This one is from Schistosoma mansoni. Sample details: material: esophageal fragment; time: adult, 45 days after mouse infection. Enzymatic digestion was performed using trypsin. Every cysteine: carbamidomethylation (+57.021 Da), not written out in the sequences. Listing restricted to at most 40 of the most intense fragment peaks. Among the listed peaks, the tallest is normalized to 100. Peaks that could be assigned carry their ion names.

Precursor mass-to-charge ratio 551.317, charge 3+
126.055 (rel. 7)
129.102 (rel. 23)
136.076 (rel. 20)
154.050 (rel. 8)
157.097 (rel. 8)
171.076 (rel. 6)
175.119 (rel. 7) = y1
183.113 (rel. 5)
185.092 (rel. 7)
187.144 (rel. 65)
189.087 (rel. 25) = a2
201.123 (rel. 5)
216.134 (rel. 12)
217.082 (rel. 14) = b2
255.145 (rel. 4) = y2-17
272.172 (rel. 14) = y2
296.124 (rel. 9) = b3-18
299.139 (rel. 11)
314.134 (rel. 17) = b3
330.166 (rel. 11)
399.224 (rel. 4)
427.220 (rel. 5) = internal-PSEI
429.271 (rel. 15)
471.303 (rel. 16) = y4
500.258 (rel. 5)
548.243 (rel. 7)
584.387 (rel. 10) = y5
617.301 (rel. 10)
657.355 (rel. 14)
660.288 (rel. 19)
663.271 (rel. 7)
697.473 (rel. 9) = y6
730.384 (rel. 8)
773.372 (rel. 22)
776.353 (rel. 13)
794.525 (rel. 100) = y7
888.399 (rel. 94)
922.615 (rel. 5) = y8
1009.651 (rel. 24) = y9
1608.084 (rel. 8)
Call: SEPSEISKPLIAKPR (prob. 0.99)
Mods: none; Molecular formula: C73H126N20O23; Calculated monoisotopic mass: 1650.9305 Da; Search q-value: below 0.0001; Measured neutral mass: 1650.929 Da; Order not shown by the fragments: S1-E2, S4-I6, A12-K13
Probably co-isolated: TIDLCNNPR, 2+, precursor 551.77. Ions: b3 330.166, y4 500.258, y5 660.288, y6 773.372, y7 888.399